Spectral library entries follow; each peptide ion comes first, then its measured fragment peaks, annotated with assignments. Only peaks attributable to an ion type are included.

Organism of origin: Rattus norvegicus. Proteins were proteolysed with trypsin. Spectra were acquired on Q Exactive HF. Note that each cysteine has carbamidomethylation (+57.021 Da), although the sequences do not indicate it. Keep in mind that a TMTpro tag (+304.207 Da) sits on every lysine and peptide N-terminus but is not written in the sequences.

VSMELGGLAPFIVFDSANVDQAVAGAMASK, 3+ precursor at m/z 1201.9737
2566.320; 2 (b22)
2252.196; 6 (b19)
1618.921; 10 (b13)
1565.827; 2 (y13)
1519.851; 12 (b12)
1406.768; 9 (b11)
1352.717; 10 (y11)
1237.690; 3 (y10)
1162.645; 100 (b9)
1144.637; 3 (b9-H2O)
1134.652; 2 (a9)
1109.631; 8 (y9)
1091.609; 47 (b8)
1063.614; 6 (a8)
1038.593; 15 (y8)
978.524; 31 (b7)
939.525; 35 (y7)
921.504; 11 (b6)
868.487; 32 (y6)
864.482; 15 (b5)
811.467; 9 (y5)
751.398; 12 (b4)
740.430; 19 (y4)
719.377; 5 (internal PFIVFD)
622.355; 3 (b3)
609.389; 19 (y3)
604.348; 3 (b3-H2O)
538.352; 19 (y2)
491.315; 2 (b2)
457.281; 6 (internal PFIV)
451.320; 11 (y1)
404.283; 7 (b1)
358.212; 11 (internal PFI)
316.165; 2 (internal APF)
245.128; 11 (internal PF)
217.133; 6 (internal PF-CO)
Probability: 99%

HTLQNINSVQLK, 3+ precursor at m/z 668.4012
1212.665; 10 (b8)
1194.650; 21 (b8-H2O)
1125.633; 14 (b7)
1108.606; 8 (b7-NH3)
1011.589; 38 (b6)
992.605; 13 (y6)
983.595; 17 (a6)
898.505; 100 (b5)
881.479; 9 (b5-NH3)
878.562; 8 (y5)
870.511; 16 (a5)
791.531; 13 (y4)
784.463; 59 (b4)
756.469; 8 (a4)
692.462; 37 (y3)
674.453; 12 (y3-H2O)
656.405; 41 (b3)
638.394; 12 (b3-H2O)
628.409; 12 (a3)
564.404; 40 (y2)
543.321; 33 (b2)
525.310; 12 (b2-H2O)
451.320; 51 (y1)
442.273; 19 (b1)
305.214; 7 (whole tag)
228.134; 6 (internal NI)
Probability: 99%

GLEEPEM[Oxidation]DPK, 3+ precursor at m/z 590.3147
1036.532; 5 (y6)
959.499; 9 (b6)
931.506; 3 (a6)
810.438; 3 (y4)
746.438; 6 (y4-CH4SO)
715.395; 3 (b4-H2O)
663.401; 13 (y3)
604.363; 35 (b3)
576.367; 6 (a3)
548.373; 100 (y2)
489.165; 10 (internal PEM[Oxidation]D)
475.320; 17 (b2)
451.320; 36 (y1)
447.325; 4 (a2)
374.138; 7 (internal PEM[Oxidation])
362.236; 7 (b1)
305.215; 10 (whole tag)
263.070; 5 (internal M[Oxidation]D)
227.103; 15 (internal EP)
199.108; 8 (internal EP-CO)
Probability: 99%